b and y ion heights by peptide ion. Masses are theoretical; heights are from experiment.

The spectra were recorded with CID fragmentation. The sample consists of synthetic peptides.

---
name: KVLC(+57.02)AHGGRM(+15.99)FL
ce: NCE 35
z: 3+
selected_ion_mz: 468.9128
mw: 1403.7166
mz_values: [639.328, 589.284, 696.350, 426.206, 532.742, 355.194, 341.255, 417.208, 637.318, 452.727, 572.323, 582.307, 383.705, 412.216, 501.285, 833.409]
intensity_values: [1.00, 0.80, 0.14, 0.09, 0.09, 0.07, 0.05, 0.04, 0.04, 0.03, 0.02, 0.02, 0.01, 0.01, 0.01, 0.01]
assignment: ["y5", "y10^2", "y6", "y3", "y9^2", "b6^2", "b3", "y7^2", "b11^2", "y8^2", "b5", "y4", "b7^2", "b8^2", "b4", "y7"]

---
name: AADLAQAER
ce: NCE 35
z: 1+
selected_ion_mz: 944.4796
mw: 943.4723
mz_values: [687.378, 802.405, 442.230, 570.288, 574.294, 641.325, 770.368]
intensity_values: [1.00, 0.05, 0.02, 0.02, 0.02, 0.02, 0.02]
assignment: ["y6", "y7", "b5", "b6", "y5", "b7", "b8"]

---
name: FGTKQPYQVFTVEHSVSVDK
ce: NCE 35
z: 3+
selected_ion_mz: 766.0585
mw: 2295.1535
mz_values: [867.938, 737.880, 1075.531, 900.442, 562.298, 1100.558, 931.968, 634.341, 999.511, 1247.627, 624.317, 1049.542, 950.473, 1018.018, 448.240, 673.851, 924.968, 831.917, 996.015, 819.412, 822.414, 649.332, 771.400, 547.309, 550.783, 500.259, 875.433, 968.484, 525.274, 659.351, 1075.050, 386.203, 475.740, 698.867, 1046.539, 1196.610, 262.140, 434.240, 1346.695, 450.725, 598.809, 1525.769, 306.145, 330.179, 361.208, 1297.658, 411.711, 1396.726, 317.674, 1474.754]
intensity_values: [1.00, 0.84, 0.45, 0.43, 0.38, 0.35, 0.33, 0.26, 0.25, 0.25, 0.23, 0.18, 0.17, 0.16, 0.15, 0.15, 0.15, 0.14, 0.12, 0.11, 0.11, 0.10, 0.10, 0.09, 0.09, 0.08, 0.08, 0.08, 0.07, 0.07, 0.07, 0.06, 0.06, 0.06, 0.06, 0.06, 0.05, 0.05, 0.05, 0.04, 0.04, 0.04, 0.03, 0.03, 0.03, 0.03, 0.02, 0.02, 0.01, 0.01]
assignment: ["y15^2", "y13^2", "b19^2", "y8", "b5", "y10", "y16^2", "y6", "y9", "y11", "y11^2", "b9", "b8", "b18^2", "y4", "y12^2", "b16^2", "b14^2", "y17^2", "y14^2", "b7", "b11^2", "y7", "y5", "y10^2", "y9^2", "b15^2", "b17^2", "b9^2", "b6", "y19^2", "y7^2", "b8^2", "b12^2", "y18^2", "b10", "y2", "b4", "y12", "y8^2", "b10^2", "b13", "b3", "b6^2", "y3", "b11", "b7^2", "b12", "y6^2", "y13"]

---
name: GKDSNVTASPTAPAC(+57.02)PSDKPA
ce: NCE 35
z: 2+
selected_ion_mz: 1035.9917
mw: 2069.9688
mz_values: [942.435, 1211.573, 1129.548, 1298.604, 860.411, 943.433, 1457.669, 1470.689, 773.379, 1013.472, 614.314, 1369.642, 1297.638, 774.345, 601.294, 1058.511, 1756.781, 842.404, 702.342, 991.468, 1114.520, 1569.758, 957.464, 1770.833, 685.324, 845.382, 1226.601, 315.203, 502.226, 517.262, 878.894, 885.920, 388.183, 777.865, 1641.754, 1885.860]
intensity_values: [1.00, 0.71, 0.70, 0.47, 0.43, 0.38, 0.34, 0.31, 0.21, 0.21, 0.17, 0.17, 0.16, 0.14, 0.13, 0.12, 0.12, 0.09, 0.07, 0.07, 0.07, 0.05, 0.04, 0.04, 0.03, 0.03, 0.03, 0.02, 0.02, 0.02, 0.02, 0.02, 0.01, 0.01, 0.01, 0.01]
assignment: ["y9", "y12", "b12", "y13", "b9", "y19^2", "b15", "y15", "b8", "y10", "y6", "y14", "b14", "y7", "b6", "b11", "b18", "y17^2", "b7", "b20^2", "y11", "y16", "b10", "y18", "y14^2", "y8", "b13", "y3", "b5", "y5", "b18^2", "y18^2", "b4", "b16^2", "b17", "y19"]

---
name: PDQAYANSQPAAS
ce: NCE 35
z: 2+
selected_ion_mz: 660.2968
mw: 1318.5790
mz_values: [975.417, 345.177, 575.246, 646.283, 745.348, 674.310, 760.326, 412.183, 473.235, 560.267, 847.358, 908.411, 1143.506, 341.146, 979.448]
intensity_values: [1.00, 0.70, 0.69, 0.63, 0.63, 0.37, 0.22, 0.13, 0.13, 0.13, 0.13, 0.13, 0.13, 0.06, 0.02]
assignment: ["b9", "y4", "b5", "b6", "y8", "y7", "b7", "b4", "y5", "y6", "b8", "y9", "b11", "b3", "y10"]

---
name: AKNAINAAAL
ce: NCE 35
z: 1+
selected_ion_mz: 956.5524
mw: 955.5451
mz_values: [825.458, 754.421, 683.383, 498.303, 612.346, 757.420, 385.219, 885.515, 572.340]
intensity_values: [1.00, 0.55, 0.24, 0.13, 0.09, 0.03, 0.02, 0.02, 0.01]
assignment: ["b9", "b8", "b7", "b5", "b6", "y8", "b4", "y9", "y6"]

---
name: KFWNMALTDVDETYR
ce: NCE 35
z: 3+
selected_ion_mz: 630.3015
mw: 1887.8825
mz_values: [683.299, 603.802, 554.268, 499.725, 568.273, 782.368, 880.901, 891.455, 661.316, 776.361, 778.370, 897.395, 725.837, 998.443, 439.230, 338.182, 707.333, 857.893, 446.231, 556.267, 1107.529, 496.755, 807.367, 288.650, 449.201, 576.293, 389.689, 657.306, 462.250, 591.786, 992.502, 391.688, 714.327, 1111.527, 276.171, 354.170, 284.640, 342.153]
intensity_values: [1.00, 0.70, 0.34, 0.29, 0.26, 0.26, 0.25, 0.24, 0.23, 0.22, 0.22, 0.22, 0.21, 0.17, 0.16, 0.14, 0.14, 0.14, 0.13, 0.13, 0.13, 0.12, 0.11, 0.10, 0.07, 0.07, 0.06, 0.06, 0.05, 0.05, 0.05, 0.04, 0.04, 0.04, 0.03, 0.02, 0.01, 0.01]
assignment: ["y5", "b10^2", "b9^2", "y8^2", "y4", "y6", "y14^2", "b7", "b11^2", "b13^2", "b6", "y7", "b12^2", "y8", "y3", "y2", "b5", "b14^2", "b7^2", "y9^2", "b9", "b8^2", "y13^2", "b4^2", "y7^2", "b4", "b6^2", "y11^2", "b3", "y10^2", "b8", "y6^2", "y12^2", "y9", "b2", "b5^2", "y4^2", "y5^2"]

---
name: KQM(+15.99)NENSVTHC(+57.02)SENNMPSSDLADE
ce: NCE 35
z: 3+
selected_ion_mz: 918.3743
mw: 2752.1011
mz_values: [960.885, 833.352, 1246.018, 1210.499, 895.365, 953.383, 781.322, 1153.957, 838.344, 964.393, 1052.928, 1096.444, 1303.531, 947.425, 1009.412, 1053.921, 334.124, 1192.479]
intensity_values: [1.00, 0.45, 0.19, 0.15, 0.11, 0.10, 0.09, 0.07, 0.05, 0.05, 0.04, 0.04, 0.04, 0.03, 0.03, 0.03, 0.02, 0.02]
assignment: ["b16^2", "y8", "b22^2", "b21^2", "b15^2", "y17^2", "b13^2", "b20^2", "b14^2", "y9", "b18^2", "b19^2", "b23^2", "b8", "b17^2", "y19^2", "y3", "y11"]

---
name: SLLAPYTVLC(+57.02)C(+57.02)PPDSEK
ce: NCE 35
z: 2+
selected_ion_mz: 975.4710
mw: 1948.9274
mz_values: [783.352, 818.871, 1565.697, 672.320, 1105.465, 992.381, 832.351, 1278.622, 875.413, 1204.534, 1118.591, 1305.581, 958.561, 845.477, 385.245, 314.207, 645.361, 1587.755, 363.187, 746.408, 1636.734, 1803.829, 575.267, 734.826, 1375.675, 1468.645, 1674.787]
intensity_values: [1.00, 0.57, 0.48, 0.46, 0.40, 0.29, 0.26, 0.21, 0.12, 0.12, 0.11, 0.11, 0.10, 0.09, 0.08, 0.06, 0.05, 0.05, 0.04, 0.04, 0.04, 0.04, 0.03, 0.02, 0.02, 0.02, 0.01]
assignment: ["y13^2", "y14^2", "y13", "y6", "y9", "y8", "y7", "b11", "y15^2", "y10", "b10", "y11", "b9", "b8", "b4", "b3", "b6", "b14", "y3", "b7", "y14", "b16", "y5", "y12^2", "b12", "y12", "b15"]

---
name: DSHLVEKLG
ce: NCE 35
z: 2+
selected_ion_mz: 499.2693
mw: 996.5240
mz_values: [461.753, 453.209, 398.240, 441.756, 545.329, 658.413, 809.415, 552.278, 681.320, 340.125, 405.211, 446.261, 189.123, 317.218, 341.164, 795.472]
intensity_values: [1.00, 0.71, 0.44, 0.25, 0.24, 0.20, 0.16, 0.15, 0.15, 0.13, 0.12, 0.12, 0.06, 0.05, 0.04, 0.02]
assignment: ["b8^2", "b4", "y7^2", "y8^2", "y5", "y6", "b7", "b5", "b6", "b3", "b7^2", "y4", "y2", "y3", "b6^2", "y7"]